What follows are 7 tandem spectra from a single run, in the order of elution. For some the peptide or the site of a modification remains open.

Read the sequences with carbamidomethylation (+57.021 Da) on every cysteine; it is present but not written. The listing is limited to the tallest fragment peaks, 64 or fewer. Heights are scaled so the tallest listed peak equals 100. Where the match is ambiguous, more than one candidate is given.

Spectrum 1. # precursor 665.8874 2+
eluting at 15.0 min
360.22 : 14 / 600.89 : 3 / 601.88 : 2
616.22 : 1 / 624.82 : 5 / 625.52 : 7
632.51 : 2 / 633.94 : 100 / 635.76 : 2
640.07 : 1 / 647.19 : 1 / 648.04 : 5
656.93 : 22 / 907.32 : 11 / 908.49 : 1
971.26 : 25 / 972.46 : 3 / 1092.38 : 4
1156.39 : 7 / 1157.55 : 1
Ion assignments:
y3	360.22
parent-H2O²⁺	656.93
b8	971.26
b10	1156.39
b10+i	1157.55
Top candidate: LINRIM[Oxidation]VDGKR (weak, 60%)
Measured neutral mass: 1329.760 Da

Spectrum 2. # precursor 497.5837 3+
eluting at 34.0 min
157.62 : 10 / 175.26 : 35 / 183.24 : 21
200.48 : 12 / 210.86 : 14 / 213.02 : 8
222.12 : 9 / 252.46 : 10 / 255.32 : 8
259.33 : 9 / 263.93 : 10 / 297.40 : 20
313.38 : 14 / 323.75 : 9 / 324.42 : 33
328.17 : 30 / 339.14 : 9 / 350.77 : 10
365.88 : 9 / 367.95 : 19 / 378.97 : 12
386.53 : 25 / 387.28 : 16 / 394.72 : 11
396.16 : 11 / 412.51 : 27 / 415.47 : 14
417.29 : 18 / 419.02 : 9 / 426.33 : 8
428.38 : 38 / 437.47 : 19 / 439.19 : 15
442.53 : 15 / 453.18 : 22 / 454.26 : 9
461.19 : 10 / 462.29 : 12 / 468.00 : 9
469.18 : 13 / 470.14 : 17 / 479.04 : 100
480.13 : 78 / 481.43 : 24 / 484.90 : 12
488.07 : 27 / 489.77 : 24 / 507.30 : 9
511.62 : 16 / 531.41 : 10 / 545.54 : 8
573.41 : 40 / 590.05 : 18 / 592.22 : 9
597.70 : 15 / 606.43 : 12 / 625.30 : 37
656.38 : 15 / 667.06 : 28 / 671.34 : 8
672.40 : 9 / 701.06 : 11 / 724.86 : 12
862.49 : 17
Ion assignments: -
Top candidate: none found
Measured neutral mass: 1489.729 Da

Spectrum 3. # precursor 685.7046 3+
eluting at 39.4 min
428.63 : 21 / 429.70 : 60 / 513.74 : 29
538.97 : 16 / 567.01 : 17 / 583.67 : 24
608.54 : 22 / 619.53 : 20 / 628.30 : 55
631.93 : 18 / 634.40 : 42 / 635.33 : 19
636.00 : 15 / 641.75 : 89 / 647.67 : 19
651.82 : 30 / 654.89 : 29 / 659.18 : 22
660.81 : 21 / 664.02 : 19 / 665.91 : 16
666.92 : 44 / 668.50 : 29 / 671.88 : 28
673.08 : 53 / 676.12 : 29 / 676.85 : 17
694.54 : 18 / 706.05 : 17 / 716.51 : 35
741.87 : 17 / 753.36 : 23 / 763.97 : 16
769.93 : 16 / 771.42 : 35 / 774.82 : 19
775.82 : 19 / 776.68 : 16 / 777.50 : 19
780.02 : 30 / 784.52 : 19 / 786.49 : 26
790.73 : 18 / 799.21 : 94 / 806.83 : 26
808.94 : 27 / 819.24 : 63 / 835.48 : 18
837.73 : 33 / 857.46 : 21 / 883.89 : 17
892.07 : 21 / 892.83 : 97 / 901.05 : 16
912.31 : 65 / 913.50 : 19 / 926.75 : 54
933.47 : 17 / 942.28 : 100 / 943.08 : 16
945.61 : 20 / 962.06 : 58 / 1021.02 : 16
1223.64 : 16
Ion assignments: -
Top candidate: not identified
Measured neutral mass: 2054.092 Da

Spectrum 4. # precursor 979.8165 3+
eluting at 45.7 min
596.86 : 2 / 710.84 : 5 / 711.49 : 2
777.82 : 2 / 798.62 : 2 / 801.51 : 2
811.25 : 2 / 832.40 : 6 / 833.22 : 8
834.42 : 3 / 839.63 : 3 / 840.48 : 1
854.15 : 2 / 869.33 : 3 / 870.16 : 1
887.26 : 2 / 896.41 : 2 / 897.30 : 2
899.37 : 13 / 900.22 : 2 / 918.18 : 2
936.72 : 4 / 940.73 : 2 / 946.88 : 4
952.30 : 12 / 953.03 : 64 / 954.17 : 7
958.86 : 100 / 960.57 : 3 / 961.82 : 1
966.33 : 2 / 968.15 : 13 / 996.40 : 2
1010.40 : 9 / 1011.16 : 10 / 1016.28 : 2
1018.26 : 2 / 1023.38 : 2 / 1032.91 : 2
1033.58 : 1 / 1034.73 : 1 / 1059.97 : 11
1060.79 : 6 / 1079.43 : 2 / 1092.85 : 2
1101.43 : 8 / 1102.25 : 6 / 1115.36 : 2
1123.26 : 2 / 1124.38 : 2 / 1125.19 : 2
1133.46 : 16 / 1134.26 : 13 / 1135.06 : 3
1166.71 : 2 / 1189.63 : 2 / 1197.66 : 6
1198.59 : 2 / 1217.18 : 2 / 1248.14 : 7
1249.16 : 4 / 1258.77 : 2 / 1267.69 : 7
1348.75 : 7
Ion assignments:
y13²⁺	710.84
y25³⁺	899.37
y18²⁺	953.03
y19²⁺ or b19²⁺	1010.40
y20²⁺	1059.97
y21²⁺	1133.46
y22²⁺	1197.66
y23²⁺	1248.14
b23²⁺	1267.69
Top candidate: EIAETKM[Oxidation]VDLNAADVEAAMRMVEGTAR (strong, 90%)
Calculated mass: 2936.4042 Da
Backbone bonds with an ion: 8 of 26
Measured neutral mass: 2936.428 Da

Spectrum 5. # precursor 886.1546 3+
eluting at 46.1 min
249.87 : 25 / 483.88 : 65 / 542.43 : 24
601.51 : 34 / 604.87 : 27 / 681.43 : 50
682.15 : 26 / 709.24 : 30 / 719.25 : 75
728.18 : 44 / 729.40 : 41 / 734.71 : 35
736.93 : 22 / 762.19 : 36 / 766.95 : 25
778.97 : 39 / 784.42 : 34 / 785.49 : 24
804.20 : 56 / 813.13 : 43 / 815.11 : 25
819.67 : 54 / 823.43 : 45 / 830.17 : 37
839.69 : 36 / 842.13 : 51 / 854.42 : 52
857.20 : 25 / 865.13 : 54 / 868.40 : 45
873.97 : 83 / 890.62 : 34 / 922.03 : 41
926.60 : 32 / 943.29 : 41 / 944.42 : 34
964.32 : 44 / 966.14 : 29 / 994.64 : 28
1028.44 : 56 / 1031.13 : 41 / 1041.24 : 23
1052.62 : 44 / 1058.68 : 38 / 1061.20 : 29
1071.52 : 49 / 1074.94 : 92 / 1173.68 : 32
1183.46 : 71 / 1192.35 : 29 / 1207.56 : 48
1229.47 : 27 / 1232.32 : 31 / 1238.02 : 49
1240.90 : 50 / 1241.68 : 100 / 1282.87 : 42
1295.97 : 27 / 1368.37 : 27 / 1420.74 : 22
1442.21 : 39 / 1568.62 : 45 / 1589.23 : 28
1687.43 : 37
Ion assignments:
y11²⁺	601.51
y13²⁺	709.24
b18²⁺	857.20
b11	1052.62
b24²⁺	1192.35
b25²⁺	1241.68
Top candidate: AVVELAGIADITSKSLGSNTPINMVR (strong, 90%)
Calculated mass: 2655.4266 Da
Backbone bonds with an ion: 6 of 25
Measured neutral mass: 2655.442 Da

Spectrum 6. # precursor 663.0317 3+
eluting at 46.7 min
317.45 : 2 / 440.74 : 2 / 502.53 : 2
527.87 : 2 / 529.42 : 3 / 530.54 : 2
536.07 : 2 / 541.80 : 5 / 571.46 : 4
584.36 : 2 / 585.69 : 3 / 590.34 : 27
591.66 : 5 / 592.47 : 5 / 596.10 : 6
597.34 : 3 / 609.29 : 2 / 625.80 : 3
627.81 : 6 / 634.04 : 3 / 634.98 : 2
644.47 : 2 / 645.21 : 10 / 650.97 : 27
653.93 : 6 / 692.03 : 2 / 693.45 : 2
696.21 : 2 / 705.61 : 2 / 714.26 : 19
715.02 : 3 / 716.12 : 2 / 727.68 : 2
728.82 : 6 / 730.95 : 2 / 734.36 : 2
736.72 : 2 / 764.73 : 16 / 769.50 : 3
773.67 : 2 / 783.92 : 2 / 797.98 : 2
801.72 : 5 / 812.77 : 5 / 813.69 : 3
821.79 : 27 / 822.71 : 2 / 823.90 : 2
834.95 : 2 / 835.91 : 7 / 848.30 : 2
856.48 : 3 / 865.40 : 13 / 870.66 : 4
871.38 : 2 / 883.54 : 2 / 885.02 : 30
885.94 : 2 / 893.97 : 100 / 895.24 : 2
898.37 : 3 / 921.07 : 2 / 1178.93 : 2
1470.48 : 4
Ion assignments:
y17-H2O³⁺	590.34
y11²⁺	609.29
y13²⁺	714.26
y14²⁺	764.73
y15²⁺	821.79
b16²⁺	835.91
y16²⁺	865.40
y17-H2O²⁺	885.02
y17²⁺	893.97
b18²⁺	921.07
Top candidate: SLGSNTPINMVRATIDGLK (strong, 90%)
Calculated mass: 1986.0568 Da
Backbone bonds with an ion: 8 of 18
Measured neutral mass: 1986.073 Da

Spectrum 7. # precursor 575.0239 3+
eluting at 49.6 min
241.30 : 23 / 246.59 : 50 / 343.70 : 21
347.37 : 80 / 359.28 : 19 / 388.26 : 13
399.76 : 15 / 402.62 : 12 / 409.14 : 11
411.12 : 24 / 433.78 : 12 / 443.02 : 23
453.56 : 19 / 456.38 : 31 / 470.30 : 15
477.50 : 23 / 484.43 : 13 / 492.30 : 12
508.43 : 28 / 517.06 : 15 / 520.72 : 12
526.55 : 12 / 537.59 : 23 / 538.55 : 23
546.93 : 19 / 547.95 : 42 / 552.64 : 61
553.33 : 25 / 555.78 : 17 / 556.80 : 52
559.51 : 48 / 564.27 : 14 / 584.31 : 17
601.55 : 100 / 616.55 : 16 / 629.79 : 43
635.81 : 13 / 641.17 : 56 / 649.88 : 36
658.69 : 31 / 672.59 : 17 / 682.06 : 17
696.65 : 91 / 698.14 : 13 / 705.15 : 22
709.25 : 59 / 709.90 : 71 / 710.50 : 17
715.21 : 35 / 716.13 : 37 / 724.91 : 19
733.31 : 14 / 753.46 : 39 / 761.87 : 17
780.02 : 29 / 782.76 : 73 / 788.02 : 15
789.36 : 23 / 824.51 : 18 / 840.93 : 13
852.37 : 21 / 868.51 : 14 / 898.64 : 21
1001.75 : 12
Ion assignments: -
Top candidate: none found
Measured neutral mass: 1722.050 Da

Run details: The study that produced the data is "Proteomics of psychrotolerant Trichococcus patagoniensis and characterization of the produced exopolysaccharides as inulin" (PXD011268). This one is from Trichococcus patagoniensis. The sample: strain: DSM 18806T; material: cells; treatment: growth at 0 °C; extract: French press lysate, in-gel tryptic digest; fraction: gel slice d. The digesting enzyme was trypsin. Setup: LTQ Orbitrap, CID. Expect fragment mass errors of up to 0.5 m/z.